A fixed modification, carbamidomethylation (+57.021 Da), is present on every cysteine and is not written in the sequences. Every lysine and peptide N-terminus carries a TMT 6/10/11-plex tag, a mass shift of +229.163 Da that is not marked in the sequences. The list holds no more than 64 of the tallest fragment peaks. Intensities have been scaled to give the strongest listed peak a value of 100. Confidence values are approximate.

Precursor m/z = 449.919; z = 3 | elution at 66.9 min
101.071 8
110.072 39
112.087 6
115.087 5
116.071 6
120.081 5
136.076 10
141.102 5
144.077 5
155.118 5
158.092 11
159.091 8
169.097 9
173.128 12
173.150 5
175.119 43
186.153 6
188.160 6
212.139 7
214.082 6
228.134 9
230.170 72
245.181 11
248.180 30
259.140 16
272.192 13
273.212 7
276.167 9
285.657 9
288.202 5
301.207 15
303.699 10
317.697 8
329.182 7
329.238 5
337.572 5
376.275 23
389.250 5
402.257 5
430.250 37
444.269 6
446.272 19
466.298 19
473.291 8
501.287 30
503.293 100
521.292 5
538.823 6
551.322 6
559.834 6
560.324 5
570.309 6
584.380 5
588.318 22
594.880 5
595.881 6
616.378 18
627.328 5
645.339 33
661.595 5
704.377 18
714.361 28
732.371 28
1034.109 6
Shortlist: {"AEASGSLGGLTR": "firm"}
Mods: only the fixed ones
Chemical formula: C53[13C]4H99N16[15N]O20
Theoretical neutral mass: 1346.7357 Da
Share of listed intensity explained: 62%
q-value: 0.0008
Species: Mus musculus
Observed mass: 1346.735 Da
Assigned peaks:
m/z 112.087: imm. R-NH3
m/z 158.092: y1-NH3+
m/z 175.119: y1+
m/z 228.134: internal LGG
m/z 230.170: intact tag
m/z 259.140: y2-NH3+
m/z 273.212: a1+
m/z 276.167: y2+
m/z 301.207: b1+
m/z 329.182: internal GGLT
m/z 389.250: y3+
m/z 402.257: a2+
m/z 430.250: b2+
m/z 446.272: y4+
m/z 473.291: a3+
m/z 501.287: b3+
m/z 503.293: y5+
m/z 560.324: a4+
m/z 570.309: b4-H2O+
m/z 588.318: b4+
m/z 616.378: y6+
m/z 627.328: b5-H2O+
m/z 645.339: b5+
m/z 704.377: a6+
m/z 714.361: b6-H2O+
m/z 732.371: b6+

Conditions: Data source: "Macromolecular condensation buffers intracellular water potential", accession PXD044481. Species sampled: Mus musculus. Recorded for this sample: material: primary lung fibroblasts; tmt channels: control, hypoosmotic, hyperosmotic, low temperature, high temperature (duplicates) mixed in one run. Digestion: trypsin. Acquired on Q Exactive with HCD.